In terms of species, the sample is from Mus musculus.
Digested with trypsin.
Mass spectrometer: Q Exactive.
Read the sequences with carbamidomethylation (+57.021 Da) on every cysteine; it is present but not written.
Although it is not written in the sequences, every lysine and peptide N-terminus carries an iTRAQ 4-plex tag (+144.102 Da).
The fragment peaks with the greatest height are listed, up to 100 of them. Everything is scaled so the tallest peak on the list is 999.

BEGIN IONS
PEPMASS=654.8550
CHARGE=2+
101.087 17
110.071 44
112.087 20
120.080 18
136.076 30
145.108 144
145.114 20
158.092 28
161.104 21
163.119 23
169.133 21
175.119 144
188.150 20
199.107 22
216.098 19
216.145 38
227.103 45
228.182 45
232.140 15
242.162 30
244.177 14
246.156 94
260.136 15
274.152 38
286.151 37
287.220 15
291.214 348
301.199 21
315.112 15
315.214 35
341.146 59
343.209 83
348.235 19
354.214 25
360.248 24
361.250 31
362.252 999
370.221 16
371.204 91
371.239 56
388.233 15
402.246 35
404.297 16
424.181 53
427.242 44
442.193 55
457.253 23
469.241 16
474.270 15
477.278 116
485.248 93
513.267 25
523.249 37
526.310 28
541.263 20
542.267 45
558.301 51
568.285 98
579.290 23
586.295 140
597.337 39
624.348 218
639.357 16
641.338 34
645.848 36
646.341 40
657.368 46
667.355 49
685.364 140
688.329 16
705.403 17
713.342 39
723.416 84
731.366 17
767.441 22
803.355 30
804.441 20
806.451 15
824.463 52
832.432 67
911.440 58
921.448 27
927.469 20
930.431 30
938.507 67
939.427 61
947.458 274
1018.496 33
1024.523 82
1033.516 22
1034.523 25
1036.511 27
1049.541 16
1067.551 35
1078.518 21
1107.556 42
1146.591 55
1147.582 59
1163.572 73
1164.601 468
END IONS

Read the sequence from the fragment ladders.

Precursor neutral mass is 1307.695 Da (m/z 654.8550, charge state 2+).

Stepping through the y ions from the C-terminus, beginning from water plus a proton (19.018):
y1 291.214: +272.196 = K(+144.10)
y2 362.252: +71.038 = A
y3 477.278: +115.026 = D
y4 624.348: +147.070 = F
y5 723.416: +99.068 = V
y6 824.463: +101.047 = T
y7 938.507: +114.044 = N
y8 1067.551: +129.044 = E
What is left from the last y ion to MH+: 241.15 = P with the terminal +144.10

b-ion ladder, read starting at the N-terminus, from a single proton (1.007):
b1 242.162: +241.155 = P with the terminal +144.10
b2 371.204: +129.042 = E
b3 485.248: +114.044 = N
b4 586.295: +101.047 = T
b5 685.364: +99.069 = V
b6 832.432: +147.068 = F
b7 947.458: +115.026 = D
b8 1018.496: +71.038 = A
Remainder from the last b ion to MH+ minus water: 272.20 = K(+144.10)

Result: PENTVFDAK, 1307.697 Da (calculated).

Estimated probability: 0.99
Peak assignments:
362.252,y2
291.214,y1
947.458,b7
624.348,y4
145.108,whole tag
685.364,b5
586.295,b4
477.278,y3
568.285,b4-H2O
485.248,b3
371.204,b2
723.416,y5
343.209,a2
832.432,b6
938.507,y7
824.463,y6
558.301,a4
667.355,b5-H2O
657.368,a5
646.341,parent-NH3²⁺
645.848,parent-H2O²⁺
1067.551,y8
1018.496,b8
242.162,b1
930.431,b7-NH3
457.253,a3
804.441,a6
216.098,int. NT
120.080,imm F
705.403,y5-H2O
1049.541,y8-H2O
806.451,y6-H2O